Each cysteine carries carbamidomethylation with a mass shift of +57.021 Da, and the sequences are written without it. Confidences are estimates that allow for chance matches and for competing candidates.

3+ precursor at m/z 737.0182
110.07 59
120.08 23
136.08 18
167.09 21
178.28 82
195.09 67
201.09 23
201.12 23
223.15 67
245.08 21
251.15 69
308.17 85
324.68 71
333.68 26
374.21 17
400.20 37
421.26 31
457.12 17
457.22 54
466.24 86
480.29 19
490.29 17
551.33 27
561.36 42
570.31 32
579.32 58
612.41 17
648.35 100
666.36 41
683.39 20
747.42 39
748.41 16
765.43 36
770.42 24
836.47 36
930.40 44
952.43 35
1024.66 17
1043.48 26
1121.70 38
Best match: HISQISVAEDDDESLLGHLM [0.99]
Intensity explained: 75% | Protein's organism: Homo sapiens | Measured neutral mass: 2208.033 Da | Termini: one end was not made by the enzyme | Residues the ladder does not order: H1-I2, S3-Q4, E9-E13, H18-M20
Assigned peaks: y3 +HLM 400.20 | y4 +G 457.22 | y5 +L 570.31 | y6 +L 683.39 | y7 +S 770.42 | b2 +HI 251.15 | b4 +SQ 466.24 | b5 +I 579.32 | b6 +S 666.36 | b6(2+) 333.68 | b7 +V 765.43 | b8 +A 836.47 | b6-H2O 648.35 | b6-H2O(2+) 324.68 | b7-H2O 747.42 | b7-NH3 748.41 | b7-H2O(2+) 374.21 | a2 223.15 | a5 551.33 | int. GH-CO 167.09 | int. GH 195.09 | int. AE 201.09 | int. IS 201.12 | int. ED 245.08 | int. LGH 308.17 | int. LLGH 421.26 | immonium H 110.07

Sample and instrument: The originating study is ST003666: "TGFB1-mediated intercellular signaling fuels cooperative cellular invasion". Taxon: Homo sapiens. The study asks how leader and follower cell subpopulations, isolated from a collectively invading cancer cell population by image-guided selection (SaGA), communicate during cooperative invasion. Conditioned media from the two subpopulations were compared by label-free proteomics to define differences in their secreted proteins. Sample details: material: conditioned medium; strain: leader subpopulation. Protease for the digest: trypsin. Peptides were fragmented with HCD and the spectra were recorded on Thermo Orbitrap Fusion Lumos Tribrid.